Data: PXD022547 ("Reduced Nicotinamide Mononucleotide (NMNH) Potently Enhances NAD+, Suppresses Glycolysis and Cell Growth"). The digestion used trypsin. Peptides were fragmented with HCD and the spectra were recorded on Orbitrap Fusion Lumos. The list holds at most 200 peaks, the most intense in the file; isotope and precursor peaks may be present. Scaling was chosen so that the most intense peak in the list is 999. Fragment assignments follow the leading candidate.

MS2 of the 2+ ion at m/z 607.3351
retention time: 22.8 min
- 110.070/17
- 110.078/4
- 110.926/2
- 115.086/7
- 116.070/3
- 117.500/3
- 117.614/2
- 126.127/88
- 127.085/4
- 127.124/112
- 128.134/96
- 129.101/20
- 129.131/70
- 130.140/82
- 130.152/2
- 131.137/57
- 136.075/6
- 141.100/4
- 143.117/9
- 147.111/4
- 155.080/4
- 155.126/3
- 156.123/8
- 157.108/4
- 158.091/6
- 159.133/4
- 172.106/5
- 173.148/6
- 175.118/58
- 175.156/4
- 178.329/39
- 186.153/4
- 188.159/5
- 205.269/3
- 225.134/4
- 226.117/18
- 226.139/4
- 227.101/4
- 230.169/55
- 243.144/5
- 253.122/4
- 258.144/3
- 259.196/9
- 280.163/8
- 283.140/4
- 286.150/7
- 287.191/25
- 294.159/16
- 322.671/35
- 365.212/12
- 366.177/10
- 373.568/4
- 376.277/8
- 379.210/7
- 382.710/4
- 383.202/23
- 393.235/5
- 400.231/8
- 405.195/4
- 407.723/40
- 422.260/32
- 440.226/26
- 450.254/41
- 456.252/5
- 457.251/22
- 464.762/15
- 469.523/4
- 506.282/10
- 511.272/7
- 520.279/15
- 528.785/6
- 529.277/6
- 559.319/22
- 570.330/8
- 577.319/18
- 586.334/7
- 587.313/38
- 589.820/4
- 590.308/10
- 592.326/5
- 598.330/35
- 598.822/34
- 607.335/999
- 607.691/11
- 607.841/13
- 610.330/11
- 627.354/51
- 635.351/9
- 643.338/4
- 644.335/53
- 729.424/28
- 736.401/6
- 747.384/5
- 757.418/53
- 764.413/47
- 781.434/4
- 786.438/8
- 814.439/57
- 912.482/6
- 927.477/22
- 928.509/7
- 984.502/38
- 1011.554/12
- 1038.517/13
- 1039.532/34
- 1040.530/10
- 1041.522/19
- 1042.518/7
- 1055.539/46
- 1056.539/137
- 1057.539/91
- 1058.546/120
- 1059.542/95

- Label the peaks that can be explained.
  * 175.118 = y1
* 400.231 = y3
* 457.251 = y4
* 570.330 = y5
* 627.354 = y6
* 764.413 = y7
* 382.710 = y7²⁺
* 927.477 = y8
* 287.191 = b1
* 450.254 = b2
* 587.313 = b3
* 644.335 = b4
* 322.671 = b4²⁺
* 757.418 = b5
* 379.210 = b5²⁺
* 814.439 = b6
* 407.723 = b6²⁺
* 456.252 = b7²⁺
* 520.279 = b8²⁺
* 157.108 = y1-H2O
* 158.091 = y1-NH3
* 286.150 = y2-NH3
* 383.202 = y3-NH3
* 440.226 = y4-NH3
* 610.330 = y6-NH3
* 747.384 = y7-NH3
* 511.272 = b8-H2O²⁺
* 259.196 = a1
* 422.260 = a2
* 559.319 = a3
* 729.424 = a5
* 598.330 = precursor-H2O²⁺
* 598.822 = precursor-NH3²⁺
* 607.335 = precursor²⁺
* 127.085 = int. GP-CO
* 155.080 = int. GP
* 226.117 = int. PQ
* 283.140 = int. GPQ
* 110.070 = imm(H)
* 136.075 = imm(Y)
* 230.169 = tag ion
* 126.127 = reporter
* 127.124 = reporter
* 128.134 = reporter
* 129.131 = reporter
* 130.140 = reporter
* 131.137 = reporter
* 607.841 = precursor²⁺ M+1

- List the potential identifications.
  [TMT6plex]-GYHGLGPQR
How sure: almost certain

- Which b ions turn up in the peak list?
  b1, b2, b3, b4, b5, b6, b7 and b8.

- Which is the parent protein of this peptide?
  E2F-associated phosphoprotein (EAPP, Q56P03), residues 157 to 165.

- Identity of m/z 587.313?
  At m/z 587.313: b3, corresponding to the first 3 residues (GYH), charge 1+.

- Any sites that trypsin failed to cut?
  The peptide contains none.